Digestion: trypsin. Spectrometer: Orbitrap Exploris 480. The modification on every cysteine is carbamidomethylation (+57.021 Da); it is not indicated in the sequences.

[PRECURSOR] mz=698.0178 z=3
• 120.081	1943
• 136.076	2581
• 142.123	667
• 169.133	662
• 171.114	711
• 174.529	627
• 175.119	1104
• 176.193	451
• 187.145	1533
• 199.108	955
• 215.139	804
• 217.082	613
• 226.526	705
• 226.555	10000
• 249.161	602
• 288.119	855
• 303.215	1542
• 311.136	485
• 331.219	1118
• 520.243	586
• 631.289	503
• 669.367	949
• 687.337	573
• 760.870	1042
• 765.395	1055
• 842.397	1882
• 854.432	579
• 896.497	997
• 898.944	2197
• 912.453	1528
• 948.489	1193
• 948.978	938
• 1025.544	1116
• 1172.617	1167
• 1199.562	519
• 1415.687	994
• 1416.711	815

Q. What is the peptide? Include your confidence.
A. ITDAYLDQFLFFEADKR (prob. 0.99)

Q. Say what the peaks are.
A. [(175.12, "y1 +R"), (303.22, "y2 +K"), (765.40, "y6"), (912.45, "y7 +F"), (1025.54, "y8 +L"), (1172.62, "y9 +F"), (1415.69, "y11 +DQ"), (215.14, "b2 +IT"), (187.15, "a2"), (288.12, "internal TDA"), (520.24, "internal YLDQ"), (120.08, "imm F"), (136.08, "imm Y")]

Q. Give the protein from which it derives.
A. PROCN-domain-containing protein (DAEQUDRAFT_769279, A0A165LWR8, Daedalea quercina), residues 949 to 965.

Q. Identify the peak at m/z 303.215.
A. For m/z 303.215, the assignment is y2: the last 2 residues (KR), charge 1+.